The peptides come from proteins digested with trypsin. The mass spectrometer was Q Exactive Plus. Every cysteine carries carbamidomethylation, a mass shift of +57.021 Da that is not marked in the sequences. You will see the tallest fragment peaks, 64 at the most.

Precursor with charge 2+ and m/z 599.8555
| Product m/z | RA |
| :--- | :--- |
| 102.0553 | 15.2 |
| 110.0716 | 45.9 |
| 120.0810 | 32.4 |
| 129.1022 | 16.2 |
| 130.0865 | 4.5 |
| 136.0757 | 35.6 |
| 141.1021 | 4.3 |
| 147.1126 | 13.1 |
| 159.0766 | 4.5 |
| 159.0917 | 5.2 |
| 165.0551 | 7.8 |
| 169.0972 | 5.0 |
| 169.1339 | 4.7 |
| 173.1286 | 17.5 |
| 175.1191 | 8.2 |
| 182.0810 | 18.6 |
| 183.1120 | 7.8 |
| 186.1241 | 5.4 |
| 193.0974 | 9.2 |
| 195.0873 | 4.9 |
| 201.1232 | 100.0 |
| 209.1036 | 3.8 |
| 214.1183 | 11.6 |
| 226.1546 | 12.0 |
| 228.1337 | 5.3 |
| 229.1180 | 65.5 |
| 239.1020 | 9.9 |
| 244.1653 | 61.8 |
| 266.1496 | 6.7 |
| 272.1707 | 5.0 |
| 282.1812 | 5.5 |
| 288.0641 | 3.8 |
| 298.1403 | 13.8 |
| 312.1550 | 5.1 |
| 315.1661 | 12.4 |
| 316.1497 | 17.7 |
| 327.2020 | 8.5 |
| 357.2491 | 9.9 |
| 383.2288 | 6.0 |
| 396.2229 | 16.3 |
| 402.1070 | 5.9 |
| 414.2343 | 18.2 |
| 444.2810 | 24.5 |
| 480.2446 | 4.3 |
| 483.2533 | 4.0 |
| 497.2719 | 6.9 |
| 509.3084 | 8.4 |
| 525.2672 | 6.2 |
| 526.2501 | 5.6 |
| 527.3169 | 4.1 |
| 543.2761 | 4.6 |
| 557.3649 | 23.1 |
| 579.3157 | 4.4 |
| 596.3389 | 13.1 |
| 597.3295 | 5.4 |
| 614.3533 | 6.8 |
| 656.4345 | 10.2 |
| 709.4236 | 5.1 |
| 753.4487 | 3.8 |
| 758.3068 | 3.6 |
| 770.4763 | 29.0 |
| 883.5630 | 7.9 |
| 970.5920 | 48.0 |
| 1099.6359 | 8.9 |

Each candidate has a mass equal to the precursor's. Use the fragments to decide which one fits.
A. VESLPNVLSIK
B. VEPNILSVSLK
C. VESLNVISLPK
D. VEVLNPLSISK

C: VESLNVISLPK. b and y ion matches: 7 for A, 4 for B, 13 for C and 4 for D.

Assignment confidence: confident, 99%
Fragment annotation: 102.0553 Imm-E, 129.1022 y1-H2O, 130.0865 y1-NH3, 147.1126 y1, 186.1241 internal NV-CO, 201.1232 a2, 214.1183 internal NV, 226.1546 y2-H2O, 228.1337 internal LN, 229.1180 b2, 244.1653 y2, 298.1403 b3-H2O, 315.1661 internal SLN, 316.1497 b3, 327.2020 internal LNV, 357.2491 y3, 414.2343 internal SLNV, 444.2810 y4, 525.2672 b5-H2O, 526.2501 b5-NH3, 543.2761 b5, 557.3649 y5, 656.4345 y6, 753.4487 y7-NH3, 770.4763 y7, 883.5630 y8, 970.5920 y9, 1099.6359 y10